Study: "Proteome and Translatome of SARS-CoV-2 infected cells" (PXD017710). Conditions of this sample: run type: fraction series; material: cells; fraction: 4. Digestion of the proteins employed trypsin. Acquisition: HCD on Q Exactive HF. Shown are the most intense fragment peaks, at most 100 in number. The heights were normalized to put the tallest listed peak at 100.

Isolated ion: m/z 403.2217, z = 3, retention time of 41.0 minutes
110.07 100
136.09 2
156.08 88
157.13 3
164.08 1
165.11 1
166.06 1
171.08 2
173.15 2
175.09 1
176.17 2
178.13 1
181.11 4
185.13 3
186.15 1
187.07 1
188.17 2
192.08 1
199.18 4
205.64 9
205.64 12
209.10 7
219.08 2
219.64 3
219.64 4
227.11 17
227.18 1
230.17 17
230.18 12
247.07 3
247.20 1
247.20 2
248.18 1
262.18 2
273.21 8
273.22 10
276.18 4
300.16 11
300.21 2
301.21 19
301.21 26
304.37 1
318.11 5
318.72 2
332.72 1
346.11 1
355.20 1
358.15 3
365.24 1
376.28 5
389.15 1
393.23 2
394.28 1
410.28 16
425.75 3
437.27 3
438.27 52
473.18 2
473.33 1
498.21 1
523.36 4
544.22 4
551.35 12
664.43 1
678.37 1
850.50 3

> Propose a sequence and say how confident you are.
(tmt)-AHLLADMAH
How sure: 0.99

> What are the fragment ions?
- 110.07: Imm-H
- 156.08: y_1
- 157.13: internal LA-CO
- 185.13: internal LA
- 187.07: internal AD
- 199.18: internal LL-CO
- 209.10: y_2-H2O
- 219.08: internal DM-CO
- 219.64: b_2++
- 227.11: y_2
- 227.18: internal LL
- 230.17: cleaved tag
- 247.07: internal DM
- 273.21: a_1
- 276.18: b_3++
- 300.16: internal LAD
- 301.21: b_1
- 318.11: internal ADM
- 332.72: b_4++
- 358.15: y_3
- 389.15: internal ADMA
- 410.28: a_2
- 425.75: b_6++
- 438.27: b_2
- 473.18: y_4
- 523.36: a_3
- 544.22: y_5
- 551.35: b_3
- 664.43: b_4
- 850.50: b_6

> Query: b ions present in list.
b1, b2, b3, b4 and b6.

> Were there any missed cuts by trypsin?
Count: 0.

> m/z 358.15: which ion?
m/z 358.15 corresponds to y_3, i.e. the last 3 residues (MAH), charge 1+.